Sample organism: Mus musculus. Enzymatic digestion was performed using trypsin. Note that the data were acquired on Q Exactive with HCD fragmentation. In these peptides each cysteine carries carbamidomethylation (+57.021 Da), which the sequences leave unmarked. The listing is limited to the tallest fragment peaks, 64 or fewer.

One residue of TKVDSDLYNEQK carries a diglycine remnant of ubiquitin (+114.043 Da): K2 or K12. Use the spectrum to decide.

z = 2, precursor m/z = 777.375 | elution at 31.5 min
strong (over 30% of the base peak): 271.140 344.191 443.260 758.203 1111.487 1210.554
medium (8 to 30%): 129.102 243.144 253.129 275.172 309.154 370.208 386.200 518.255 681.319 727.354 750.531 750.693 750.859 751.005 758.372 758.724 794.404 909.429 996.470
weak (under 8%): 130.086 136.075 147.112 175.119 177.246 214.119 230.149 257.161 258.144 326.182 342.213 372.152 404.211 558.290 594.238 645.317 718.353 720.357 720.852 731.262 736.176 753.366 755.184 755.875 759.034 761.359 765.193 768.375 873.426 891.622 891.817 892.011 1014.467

Modification at K2 explains b2 at 344.191, y9 at 1111.487 and y10 at 1210.554; modification at K12 does not. It is on K2, making the peptide TK[GG]VDSDLYNEQK.

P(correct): 99%
Peaks accounted for: 147.112 [y1] | 275.172 [y2] | 404.211 [y3] | 518.255 [y4] | 681.319 [y5] | 794.404 [y6] | 909.429 [y7] | 996.470 [y8] | 1111.487 [y9] | 1210.554 [y10] | 344.191 [b2] | 443.260 [b3] | 558.290 [b4] | 645.317 [b5] | 873.426 [b7] | 129.102 [y1-H2O] | 130.086 [y1-NH3] | 257.161 [y2-H2O] | 258.144 [y2-NH3] | 386.200 [y3-H2O] | 326.182 [b2-H2O] | 768.375 [precursor-H2O^2] | 342.213 [K[GG]V internal] | 372.152 [NEQ internal] | 136.075 [imm(Y)]